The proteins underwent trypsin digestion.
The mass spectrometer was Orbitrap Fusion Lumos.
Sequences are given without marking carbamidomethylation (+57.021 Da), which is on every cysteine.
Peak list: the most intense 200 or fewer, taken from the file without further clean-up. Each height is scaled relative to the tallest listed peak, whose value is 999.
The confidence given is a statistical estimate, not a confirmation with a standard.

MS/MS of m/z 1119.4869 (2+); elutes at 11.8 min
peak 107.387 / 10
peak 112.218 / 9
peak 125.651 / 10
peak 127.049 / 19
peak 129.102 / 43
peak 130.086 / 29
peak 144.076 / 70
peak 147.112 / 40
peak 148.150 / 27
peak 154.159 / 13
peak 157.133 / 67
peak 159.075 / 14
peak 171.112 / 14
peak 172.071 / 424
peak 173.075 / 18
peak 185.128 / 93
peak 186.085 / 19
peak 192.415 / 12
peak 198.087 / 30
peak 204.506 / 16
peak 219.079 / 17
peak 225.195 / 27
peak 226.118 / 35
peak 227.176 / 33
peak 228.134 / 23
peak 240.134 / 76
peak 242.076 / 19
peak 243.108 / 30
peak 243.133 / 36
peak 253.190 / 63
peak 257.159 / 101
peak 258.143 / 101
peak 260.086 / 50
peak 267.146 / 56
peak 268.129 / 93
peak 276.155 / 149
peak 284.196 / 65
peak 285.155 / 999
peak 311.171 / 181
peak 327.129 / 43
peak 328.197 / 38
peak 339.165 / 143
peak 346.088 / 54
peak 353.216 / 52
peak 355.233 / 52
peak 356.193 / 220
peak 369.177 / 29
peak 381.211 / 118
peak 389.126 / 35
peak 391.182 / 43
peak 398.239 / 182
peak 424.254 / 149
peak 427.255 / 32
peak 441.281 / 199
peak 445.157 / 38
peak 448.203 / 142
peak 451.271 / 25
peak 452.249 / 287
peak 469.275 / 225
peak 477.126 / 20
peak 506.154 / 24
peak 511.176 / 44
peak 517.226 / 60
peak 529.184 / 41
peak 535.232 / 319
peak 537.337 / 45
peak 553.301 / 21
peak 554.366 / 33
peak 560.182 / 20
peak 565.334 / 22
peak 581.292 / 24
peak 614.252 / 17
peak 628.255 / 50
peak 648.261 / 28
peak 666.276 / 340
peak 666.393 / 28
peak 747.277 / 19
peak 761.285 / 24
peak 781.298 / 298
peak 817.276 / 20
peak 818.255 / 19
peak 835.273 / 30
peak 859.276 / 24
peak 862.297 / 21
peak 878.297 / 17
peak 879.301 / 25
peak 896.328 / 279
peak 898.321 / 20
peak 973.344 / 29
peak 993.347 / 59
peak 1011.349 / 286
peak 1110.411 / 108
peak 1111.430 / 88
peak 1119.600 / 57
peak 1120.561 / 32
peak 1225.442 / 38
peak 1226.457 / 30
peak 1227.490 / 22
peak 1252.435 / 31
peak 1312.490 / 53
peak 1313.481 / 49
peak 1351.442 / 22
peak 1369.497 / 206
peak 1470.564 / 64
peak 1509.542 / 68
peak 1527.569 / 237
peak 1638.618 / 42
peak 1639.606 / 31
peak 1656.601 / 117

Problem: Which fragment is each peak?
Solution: 147.112 is y1 +K, 276.155 is y2 +E, 391.182 is y3 +D, 448.203 is y4 +G, 535.232 is y5 +S, 666.276 is y6 +M, 781.298 is y7 +D, 896.328 is y8 +D, 1011.349 is y9 +D, 1110.411 is y10 +V, 1225.442 is y11 +D, 1312.490 is y12 +S, 1369.497 is y13 +G, 1470.564 is y14 +T, 1527.569 is y15 +G, 1656.601 is y16 +E, 172.071 is b2 +NG, 285.155 is b3 +I, 398.239 is b4 +L, 469.275 is b5 +A, 129.102 is y1-H2O, 130.086 is y1-NH3, 258.143 is y2-H2O, 517.226 is y5-H2O, 648.261 is y6-H2O, 879.301 is y8-NH3, 993.347 is y9-H2O, 1509.542 is y15-H2O, 1638.618 is y16-H2O, 267.146 is b3-H2O, 268.129 is b3-NH3, 381.211 is b4-NH3, 451.271 is b5-H2O, 452.249 is b5-NH3, 565.334 is b6-NH3, 144.076 is a2, 257.159 is a3, 441.281 is a5, 157.133 is internal LA-CO, 159.075 is internal GT, 171.112 is internal GI, 185.128 is internal LA, 219.079 is internal MS, 227.176 is internal IL, 242.076 is internal GSD-H2O, 243.133 is internal IE, 260.086 is internal GSD, 284.196 is internal GIL, 346.088 is internal DDD, 355.233 is internal GILA, 389.126 is internal SGDE, 427.255 is internal LAIE, 445.157 is internal DVDD, 477.126 is internal DDDM, 173.075 is b2 M+1

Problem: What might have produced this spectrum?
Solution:
#1 NGILAIEGTGSDVDDDMSGDEK [0.99]